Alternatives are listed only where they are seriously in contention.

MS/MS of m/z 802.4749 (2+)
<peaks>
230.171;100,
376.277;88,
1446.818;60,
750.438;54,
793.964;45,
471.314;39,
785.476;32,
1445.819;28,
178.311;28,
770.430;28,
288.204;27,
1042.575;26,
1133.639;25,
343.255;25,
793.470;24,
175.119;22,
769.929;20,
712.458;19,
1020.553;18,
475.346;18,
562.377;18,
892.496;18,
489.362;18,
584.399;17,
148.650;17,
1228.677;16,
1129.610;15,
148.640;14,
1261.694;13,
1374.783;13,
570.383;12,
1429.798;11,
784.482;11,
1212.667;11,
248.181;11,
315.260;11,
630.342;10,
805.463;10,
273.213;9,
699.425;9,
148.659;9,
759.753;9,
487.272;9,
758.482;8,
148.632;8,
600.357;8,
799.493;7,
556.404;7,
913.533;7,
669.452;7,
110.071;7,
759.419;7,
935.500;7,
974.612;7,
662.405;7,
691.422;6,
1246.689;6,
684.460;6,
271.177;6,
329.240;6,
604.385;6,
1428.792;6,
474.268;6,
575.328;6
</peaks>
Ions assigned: 376.277 y1 +K(+229.16); 475.346 y2 +V; 604.385 y3 +E; 691.422 y4 +S; 805.463 y5 +N; 892.496 y6 +S; 1020.553 y7 +Q; 1133.639 y8 +L; 1261.694 y9 +Q; 343.255 b1 +(+229.16)-L; 471.314 b2 +Q; 584.399 b3 +L; 712.458 b4 +Q; 799.493 b5 +S; 913.533 b6 +N; 1129.610 b8 +SE; 1228.677 b9 +V; 315.260 a1; 556.404 a3; 684.460 a4; 793.470 p-H2O²⁺; 793.964 p-NH3²⁺; 230.171 cleaved tag
Top hit: (+229.16)-LQLQSNSEVK(+229.16) (prob. 0.99)
Elemental formula: C64[13C]8H124N16[15N]2O22
Bonds covered: 9 of 9
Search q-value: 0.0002
Observed mass: 1602.935 Da
Stretches of unproven order: none

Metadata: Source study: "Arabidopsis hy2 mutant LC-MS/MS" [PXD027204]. The sample was obtained from Arabidopsis thaliana. Recorded for this sample: strain: Col-4; material: seedlings; genotype: wild type; medium: half-strength Murashige and Skoog, 1% sucrose, agar; fraction: 5. The sample was digested using trypsin. The instrument was Orbitrap Fusion Lumos, and the fragmentation method was HCD.